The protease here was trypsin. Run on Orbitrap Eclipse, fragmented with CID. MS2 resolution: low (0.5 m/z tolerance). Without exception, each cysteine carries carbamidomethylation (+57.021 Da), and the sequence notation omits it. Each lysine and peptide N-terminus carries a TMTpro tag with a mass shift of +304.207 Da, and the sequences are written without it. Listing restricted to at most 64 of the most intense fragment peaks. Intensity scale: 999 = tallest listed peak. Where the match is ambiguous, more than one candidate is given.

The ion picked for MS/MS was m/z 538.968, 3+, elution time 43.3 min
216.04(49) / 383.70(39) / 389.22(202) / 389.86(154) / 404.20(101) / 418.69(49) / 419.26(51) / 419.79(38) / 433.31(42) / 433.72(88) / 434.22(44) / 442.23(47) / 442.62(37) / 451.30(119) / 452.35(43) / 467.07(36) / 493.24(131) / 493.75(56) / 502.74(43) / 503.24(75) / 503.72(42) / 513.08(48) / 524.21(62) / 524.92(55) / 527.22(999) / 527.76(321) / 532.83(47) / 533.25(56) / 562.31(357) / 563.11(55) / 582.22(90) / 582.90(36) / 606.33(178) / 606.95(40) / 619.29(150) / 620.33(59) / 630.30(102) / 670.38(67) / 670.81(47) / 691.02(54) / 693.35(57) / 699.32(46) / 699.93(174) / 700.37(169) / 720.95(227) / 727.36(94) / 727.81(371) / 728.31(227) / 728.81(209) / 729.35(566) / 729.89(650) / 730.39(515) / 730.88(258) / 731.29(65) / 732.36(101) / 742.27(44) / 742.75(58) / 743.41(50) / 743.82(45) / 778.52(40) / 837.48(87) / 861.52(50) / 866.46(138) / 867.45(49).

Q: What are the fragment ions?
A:
404.20	y3 +QTR
533.25	y4 +E
630.30	y5 +P
442.23	y7²⁺ +PR
527.22	y9²⁺ +GL
562.31	b3 +AGE
619.29	b4 +G
732.36	b5 +L
493.24	b7²⁺ +PR
606.33	b9²⁺ +PE
670.38	b10²⁺ +Q
720.95	b11²⁺ +T
866.46	y7-NH3
433.72	y7-NH3²⁺ or y7-H2O²⁺
867.45	y7-NH3 M+1

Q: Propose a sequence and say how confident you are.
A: AGEGLPRPEQTR
Estimated confidence: very high, 99%

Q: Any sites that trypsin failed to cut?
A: None present.

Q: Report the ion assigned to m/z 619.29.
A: That's b4 at m/z 619.29, in other words the first 4 residues (AGEG), charge 1+.

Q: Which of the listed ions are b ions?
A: b3, b4, b5, b7, b9, b10 and b11.

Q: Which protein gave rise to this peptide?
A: ParA family protein (J4032_36560, A0ABY3WVV8), residues 70 to 81; it is shared, with other genes numbering 1.